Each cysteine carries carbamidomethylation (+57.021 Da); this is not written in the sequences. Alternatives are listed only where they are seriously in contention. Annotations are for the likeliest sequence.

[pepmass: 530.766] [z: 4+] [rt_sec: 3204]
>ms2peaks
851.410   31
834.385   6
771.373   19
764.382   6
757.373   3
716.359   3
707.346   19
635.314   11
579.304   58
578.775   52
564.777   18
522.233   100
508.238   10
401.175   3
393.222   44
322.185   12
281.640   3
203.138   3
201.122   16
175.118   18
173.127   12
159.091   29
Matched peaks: 159.09 is immonium W; 173.13 is internal LS-CO; 175.12 is y1; 201.12 is internal LS; 281.64 is y4-NH3²⁺; 322.19 is y2; 393.22 is y3; 401.18 is b3; 522.23 is b8²⁺; 578.78 is b9²⁺; 579.30 is y4; 635.31 is b10²⁺; 707.35 is b12²⁺; 764.38 is y6; 771.37 is b13²⁺; 834.39 is y7-NH3; 851.41 is y7
Candidates, best first:
- REDSDRFHLLSGQWAFR: near certain
PTMs: none
Molecular formula: C94H138N30O27
Calculated mass: 2119.0348 Da
Explained intensity: 92%
Observed mass: 2119.035 Da
Order not shown by the fragments: R1-D3, S4-H8

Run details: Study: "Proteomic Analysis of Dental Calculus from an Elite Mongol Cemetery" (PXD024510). Shotgun palaeoproteomics of ancient human dental calculus from Mongol-era elite individuals in permafrost burials was used to detect dietary proteins, especially milk proteins from yak, horse, cattle and sheep/goat. Calculus from 11 adult individuals was analysed, one run per individual, with no experimental groups. Sample conditions: organism: Homo sapiens; material: dental calculus (archaeological); extract: SP3 protein extraction, trypsin digest. The protein sample was treated with trypsin for digestion.